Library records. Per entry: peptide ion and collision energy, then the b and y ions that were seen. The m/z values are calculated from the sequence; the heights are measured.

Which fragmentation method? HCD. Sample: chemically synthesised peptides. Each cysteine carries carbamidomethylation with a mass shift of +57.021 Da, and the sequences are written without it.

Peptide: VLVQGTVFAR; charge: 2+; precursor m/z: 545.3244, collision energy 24
- 213.16|100 b2
- 778.42|88 y7
- 650.36|84 y6
- 877.49|73 y8
- 439.25|67 y8²⁺
- 312.23|24 b3
- 389.71|15 y7²⁺
- 593.34|10 y5
- 495.79|10 y9²⁺
- 393.22|9 y3
- 440.29|9 b4
- 492.29|8 y4
- 990.57|4 y9
- 246.16|4 y2
- 175.12|3 y1
- 497.31|2 b5
- 598.36|1 b6
- 697.42|1 b7
- 844.49|1 b8
- 915.53|1 b9

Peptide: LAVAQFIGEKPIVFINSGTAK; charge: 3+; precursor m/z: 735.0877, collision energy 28
- 960.53|100 y18²⁺
- 185.13|89 b2
- 1010.07|66 y19²⁺
- 860.99|65 y16²⁺
- 925.01|49 y17²⁺
- 730.91|48 y14²⁺
- 284.20|45 b3
- 787.45|45 y15²⁺
- 837.45|39 y8
- 1146.65|34 y11
- 1045.59|27 y20²⁺
- 936.51|24 y9
- 577.29|24 y6
- 690.38|20 y7
- 355.23|18 b4
- 573.83|16 y11²⁺
- 630.36|14 b6
- 637.88|13 y12²⁺
- 483.29|11 b5
- 743.45|10 b7
- 929.51|6 b9
- 419.23|6 y8²⁺
- 463.25|5 y5
- 525.30|4 y10²⁺
- 943.03|4 b18²⁺
- 1460.81|4 y14
- 702.40|4 y13²⁺
- 218.15|4 y2
- 1274.75|3 y12
- 1049.60|3 y10
- 147.11|3 y1
- 1057.60|3 b10
- 577.83|3 b11²⁺
- 376.22|3 y4
- 800.47|2 b8
- 1267.74|2 b12
- 683.91|2 b13²⁺
- 468.76|2 y9²⁺
- 319.20|2 y3
- 634.37|2 b12²⁺
- 345.69|2 y7²⁺
- 914.52|1 b17²⁺
- 529.31|1 b10²⁺
- 1366.81|1 b13

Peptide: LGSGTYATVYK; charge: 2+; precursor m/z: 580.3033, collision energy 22
- 1046.52|100 y10
- 171.11|97 b2
- 989.49|89 y9
- 744.39|69 y6
- 902.46|51 y8
- 581.33|50 y5
- 310.18|45 y2
- 495.25|42 y9²⁺
- 258.14|38 b3
- 845.44|33 y7
- 510.29|29 y4
- 147.11|22 y1
- 416.21|16 b5
- 409.24|14 y3
- 315.17|13 b4
- 523.76|12 y10²⁺
- 579.28|9 b6
- 423.22|7 y7²⁺
- 650.31|5 b7
- 850.43|5 b9
- 1013.49|4 b10
- 751.36|2 b8
- 451.73|2 y8²⁺
- 372.70|1 y6²⁺

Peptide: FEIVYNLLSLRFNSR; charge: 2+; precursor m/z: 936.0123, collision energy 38
- 277.12|100 b2
- 390.20|38 b3
- 175.12|20 y1
- 797.96|16 y13²⁺
- 879.46|12 b7
- 879.48|12 y7
- 523.26|10 y4
- 691.88|5 y11²⁺
- 262.15|4 y2

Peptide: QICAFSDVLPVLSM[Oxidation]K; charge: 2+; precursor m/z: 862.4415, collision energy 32
- 690.39|100 y6
- 381.18|36 y3
- 1104.60|36 y10
- 494.26|29 y4
- 803.47|26 y7
- 242.15|26 b2
- 294.15|22 y2
- 1251.67|19 y11
- 402.18|19 b3
- 1482.73|17 y13
- 1017.56|14 y9
- 1322.70|11 y12
- 902.54|11 y8
- 473.22|11 b4
- 147.11|6 y1
- 593.33|5 y5
- 921.41|4 b8
- 822.35|4 b7
- 620.29|3 b5
- 1034.50|1 b9
- 707.32|1 b6

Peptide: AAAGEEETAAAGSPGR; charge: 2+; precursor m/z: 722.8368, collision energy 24
- 473.25|100 y5
- 329.19|89 y3
- 615.32|86 y7
- 544.28|84 y6
- 787.41|60 y9
- 686.36|57 y8
- 1045.49|45 y11
- 916.45|43 y10
- 651.80|35 y14²⁺
- 416.23|31 y4
- 830.35|28 b9
- 759.32|26 b8
- 901.39|25 b10
- 400.18|24 b5
- 658.27|23 b7
- 529.23|21 b6
- 1231.55|18 y13
- 972.43|18 b11
- 143.08|16 b2
- 214.12|14 b3
- 1116.48|11 b13
- 271.14|11 b4
- 1174.53|11 y12
- 1029.45|7 b12
- 1302.59|6 y14
- 616.28|6 y13²⁺
- 175.12|3 y1
- 232.14|3 y2
- 1213.53|2 b14
- 523.25|2 y11²⁺
- 587.77|1 y12²⁺
- 1270.55|1 b15

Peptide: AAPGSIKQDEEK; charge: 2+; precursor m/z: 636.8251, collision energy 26
- 565.79|100 y10²⁺
- 276.16|4 y2
- 601.31|3 y11²⁺
- 1130.57|3 y10
- 997.49|3 b10
- 1033.52|2 y9
- 776.38|2 y6
- 147.11|2 y1
- 405.20|2 y3
- 868.45|2 b9
- 143.08|1 b2
- 1126.54|1 b11
- 648.28|1 y5
- 889.46|1 y7
- 976.49|1 y8
- 497.27|1 b6
- 517.26|1 y9²⁺
- 488.75|1 y8²⁺
- 520.22|1 y4
- 384.19|1 b5
- 240.13|1 b3
- 297.16|1 b4
- 753.43|1 b8

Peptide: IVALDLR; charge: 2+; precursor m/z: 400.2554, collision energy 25
- 587.35|100 y5
- 213.16|24 b2
- 288.20|22 y2
- 686.42|18 y6
- 516.31|8 y4
- 403.23|4 y3
- 284.20|4 b3
- 343.71|2 y6²⁺
- 175.12|1 y1
- 294.18|1 y5²⁺
- 512.31|1 b5
- 397.28|1 b4
- 258.66|1 y4²⁺

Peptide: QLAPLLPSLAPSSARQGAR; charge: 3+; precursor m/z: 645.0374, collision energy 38
- 649.35|100 y13²⁺
- 810.96|46 y16²⁺
- 705.89|22 y14²⁺
- 846.48|18 y17²⁺
- 313.19|16 b3
- 242.15|13 b2
- 929.49|10 y9
- 1297.70|9 y13
- 762.44|8 y15²⁺
- 175.12|8 y1
- 600.83|7 y12²⁺
- 465.25|6 y9²⁺
- 557.31|6 y11²⁺
- 500.77|6 y10²⁺
- 1000.53|3 y10
- 431.24|3 y4
- 303.18|2 y3
- 1200.64|1 y12
- 832.44|1 y8
- 1113.61|1 y11
- 523.32|1 b5
- 587.34|1 y5
- 246.16|1 y2

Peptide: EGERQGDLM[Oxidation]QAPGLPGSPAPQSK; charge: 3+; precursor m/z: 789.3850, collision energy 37
- 459.26|100 y4
- 868.45|96 y9
- 772.32|56 b7
- 627.35|49 y6
- 885.41|36 b8
- 1135.61|35 y12
- 1032.44|22 b9
- 771.40|19 y8
- 1231.54|14 b11
- 516.72|13 b9²⁺
- 714.38|11 y7
- 234.14|11 y2
- 434.73|9 y9²⁺
- 1038.56|8 y11
- 472.22|7 b4
- 530.29|6 y5
- 616.27|5 b11²⁺
- 147.11|4 y1
- 443.21|4 b8²⁺
- 1160.50|4 b10
- 386.66|3 b7²⁺
- 187.07|3 b2
- 362.20|3 y3

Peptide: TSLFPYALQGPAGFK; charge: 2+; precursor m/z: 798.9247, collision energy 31
- 1148.61|100 y11
- 576.31|58 y6
- 302.17|50 b3
- 189.09|31 b2
- 888.49|24 y9
- 147.11|23 y1
- 519.29|18 y5
- 704.37|17 y7
- 817.46|16 y8
- 574.81|13 y11²⁺
- 1051.56|12 y10

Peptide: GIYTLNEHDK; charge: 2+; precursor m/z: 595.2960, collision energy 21
- 510.24|100 y8²⁺
- 856.42|28 y7
- 1019.48|25 y8
- 642.28|20 y5
- 755.37|15 y6
- 171.11|13 b2
- 334.18|11 b3
- 435.22|8 b4
- 262.14|6 y2
- 147.11|4 y1
- 528.24|4 y4
- 399.20|4 y3
- 428.71|4 y7²⁺
- 928.45|3 b8
- 1043.48|3 b9
- 566.79|3 y9²⁺
- 548.31|3 b5
- 791.39|1 b7
- 662.35|1 b6